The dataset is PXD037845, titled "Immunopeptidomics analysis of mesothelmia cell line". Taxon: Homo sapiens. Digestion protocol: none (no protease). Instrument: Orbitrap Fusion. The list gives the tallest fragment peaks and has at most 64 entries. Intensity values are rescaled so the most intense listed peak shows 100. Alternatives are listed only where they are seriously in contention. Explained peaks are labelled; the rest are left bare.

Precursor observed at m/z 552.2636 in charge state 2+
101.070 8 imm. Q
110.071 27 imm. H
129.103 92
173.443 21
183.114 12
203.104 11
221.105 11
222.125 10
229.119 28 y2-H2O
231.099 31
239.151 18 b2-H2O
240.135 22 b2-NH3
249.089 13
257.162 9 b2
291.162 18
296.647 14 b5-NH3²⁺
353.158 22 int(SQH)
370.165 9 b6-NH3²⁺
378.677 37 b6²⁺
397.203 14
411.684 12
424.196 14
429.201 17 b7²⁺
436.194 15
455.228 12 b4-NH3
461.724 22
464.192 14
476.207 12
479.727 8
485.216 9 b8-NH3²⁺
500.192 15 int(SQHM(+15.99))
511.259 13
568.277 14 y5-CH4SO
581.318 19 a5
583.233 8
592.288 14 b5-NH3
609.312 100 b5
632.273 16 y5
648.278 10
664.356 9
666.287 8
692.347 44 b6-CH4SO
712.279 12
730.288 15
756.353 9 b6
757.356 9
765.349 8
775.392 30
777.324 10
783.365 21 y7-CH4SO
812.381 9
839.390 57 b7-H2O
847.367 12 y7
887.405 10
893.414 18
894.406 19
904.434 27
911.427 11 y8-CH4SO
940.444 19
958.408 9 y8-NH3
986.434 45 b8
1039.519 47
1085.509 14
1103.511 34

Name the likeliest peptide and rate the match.
KQSQHM(+15.99)TEV
Certainty: 99%

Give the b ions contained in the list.
b2, b5, b6, b7 and b8.

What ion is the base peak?
m/z 609.312 = b5; the first 5 residues (KQSQH), charge 1+.

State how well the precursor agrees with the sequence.
The expected m/z is 552.2611, making the error +4.5 ppm.